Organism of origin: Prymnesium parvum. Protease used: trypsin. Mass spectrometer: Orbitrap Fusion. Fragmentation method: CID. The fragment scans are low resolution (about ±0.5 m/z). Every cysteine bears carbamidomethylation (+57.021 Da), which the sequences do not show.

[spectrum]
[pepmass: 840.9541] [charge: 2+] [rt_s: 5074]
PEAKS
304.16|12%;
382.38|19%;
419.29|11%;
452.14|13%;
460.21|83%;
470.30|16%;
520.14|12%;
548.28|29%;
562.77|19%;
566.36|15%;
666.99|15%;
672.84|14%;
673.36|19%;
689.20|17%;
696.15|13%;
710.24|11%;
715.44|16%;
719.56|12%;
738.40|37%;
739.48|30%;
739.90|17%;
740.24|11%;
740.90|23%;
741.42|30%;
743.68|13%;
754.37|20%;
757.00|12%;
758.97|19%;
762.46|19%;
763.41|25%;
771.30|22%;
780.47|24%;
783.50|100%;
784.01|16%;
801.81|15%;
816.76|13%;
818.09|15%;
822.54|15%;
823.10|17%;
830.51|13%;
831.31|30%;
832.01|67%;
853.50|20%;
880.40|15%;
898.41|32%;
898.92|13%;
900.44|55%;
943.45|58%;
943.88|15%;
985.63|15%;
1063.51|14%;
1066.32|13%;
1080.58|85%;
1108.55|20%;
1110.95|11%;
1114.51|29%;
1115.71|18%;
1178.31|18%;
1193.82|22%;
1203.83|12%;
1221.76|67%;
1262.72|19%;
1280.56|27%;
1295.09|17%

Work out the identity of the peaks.
460.21 -> y4+ | 470.30 -> b5-H2O+ | 738.40 -> b7+ | 783.50 -> y7+ | 832.01 -> precursor-H2O++ | 880.40 -> b8-H2O+ | 898.41 -> b8+ | 943.45 -> y8+ | 1063.51 -> y9-NH3+ | 1080.58 -> y9+ | 1108.55 -> b10+ | 1221.76 -> b11+ | 1280.56 -> y11+

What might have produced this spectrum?
SSIISLHCPLLPSTR (confident, 99%)

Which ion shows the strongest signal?
The signal at m/z 783.50 corresponds to y7+, namely the last 7 residues (PLLPSTR), charge 1+.